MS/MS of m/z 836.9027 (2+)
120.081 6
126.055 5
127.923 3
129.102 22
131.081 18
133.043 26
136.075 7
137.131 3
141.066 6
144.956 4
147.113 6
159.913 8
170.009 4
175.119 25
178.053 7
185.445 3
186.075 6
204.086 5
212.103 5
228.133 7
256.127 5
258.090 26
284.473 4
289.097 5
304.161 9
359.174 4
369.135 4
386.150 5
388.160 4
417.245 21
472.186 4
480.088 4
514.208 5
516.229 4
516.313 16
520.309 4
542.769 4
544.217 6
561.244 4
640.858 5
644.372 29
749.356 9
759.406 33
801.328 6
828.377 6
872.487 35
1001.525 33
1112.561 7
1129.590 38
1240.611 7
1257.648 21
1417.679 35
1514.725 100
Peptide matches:
  (cam)-TPC(cam)QQELDQVLER - 0.80
Identified fragments: 131.081 [a1], 133.043 [imm C(cam)], 175.119 [y1], 228.133 [a2], 256.127 [b2], 258.090 [int(PC(cam))], 289.097 [int(C(cam)Q)], 304.161 [y2], 386.150 [int(PC(cam)Q)], 417.245 [y3], 514.208 [int(PC(cam)QQ)], 516.313 [y4], 544.217 [b4], 644.372 [y5], 749.356 [y12-NH3²⁺], 759.406 [y6], 872.487 [y7], 1001.525 [y8], 1112.561 [y9-NH3], 1129.590 [y9], 1240.611 [y10-NH3], 1257.648 [y10], 1417.679 [y11], 1514.725 [y12]

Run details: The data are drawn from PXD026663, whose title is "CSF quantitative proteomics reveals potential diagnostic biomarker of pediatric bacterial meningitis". The sample originates from Homo sapiens. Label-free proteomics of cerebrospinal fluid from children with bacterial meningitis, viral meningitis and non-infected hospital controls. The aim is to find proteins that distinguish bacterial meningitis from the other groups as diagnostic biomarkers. Conditions of this sample: material: cerebrospinal fluid. Digestion: trypsin. Analysis was carried out on Q Exactive. Fragments with a clear isotope pattern were recalculated as singly charged ions.